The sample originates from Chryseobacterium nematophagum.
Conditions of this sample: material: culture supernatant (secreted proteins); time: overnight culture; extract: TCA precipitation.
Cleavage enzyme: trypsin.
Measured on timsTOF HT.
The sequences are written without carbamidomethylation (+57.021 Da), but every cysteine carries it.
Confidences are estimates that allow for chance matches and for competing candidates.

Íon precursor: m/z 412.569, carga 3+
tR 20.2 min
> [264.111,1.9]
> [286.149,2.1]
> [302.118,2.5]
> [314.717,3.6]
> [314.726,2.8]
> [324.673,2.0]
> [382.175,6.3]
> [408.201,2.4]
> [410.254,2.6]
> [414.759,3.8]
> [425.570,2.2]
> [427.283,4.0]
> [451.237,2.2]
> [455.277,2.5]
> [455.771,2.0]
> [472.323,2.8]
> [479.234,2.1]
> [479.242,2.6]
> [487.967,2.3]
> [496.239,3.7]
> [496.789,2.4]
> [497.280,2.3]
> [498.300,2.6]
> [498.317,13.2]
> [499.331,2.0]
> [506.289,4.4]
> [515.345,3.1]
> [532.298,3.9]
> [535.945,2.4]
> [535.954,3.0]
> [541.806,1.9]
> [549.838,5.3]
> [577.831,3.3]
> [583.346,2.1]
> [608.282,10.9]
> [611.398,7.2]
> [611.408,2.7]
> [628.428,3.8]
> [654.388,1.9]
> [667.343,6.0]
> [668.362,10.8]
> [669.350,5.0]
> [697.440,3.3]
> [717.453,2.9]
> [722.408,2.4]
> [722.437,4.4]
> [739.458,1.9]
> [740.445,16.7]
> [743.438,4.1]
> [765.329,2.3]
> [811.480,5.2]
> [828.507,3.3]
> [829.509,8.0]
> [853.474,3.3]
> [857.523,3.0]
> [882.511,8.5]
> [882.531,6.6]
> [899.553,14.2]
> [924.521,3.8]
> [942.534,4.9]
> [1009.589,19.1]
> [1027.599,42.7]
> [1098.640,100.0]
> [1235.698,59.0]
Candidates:
1. HAQAAELAIRR: almost certain, 99%
Backbone bonds with an ion: 7 of 10 | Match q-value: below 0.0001 | Residues whose order the peaks leave open: A8-R11
What each peak is: 314.72 [y5(2+)], 408.20 [b4], 414.76 [y7(2+)], 427.28 [y3-NH3], 479.23 [b5], 498.32 [y4-NH3], 515.35 [y4], 608.28 [b6], 611.40 [y5-NH3], 628.43 [y5], 739.46 [y6-H2O], 740.45 [y6-NH3], 811.48 [y7-NH3], 828.51 [y7], 882.51 [y8-NH3], 899.55 [y8], 1009.59 [y9-H2O], 1027.60 [y9], 1098.64 [y10], 1235.70 [parent]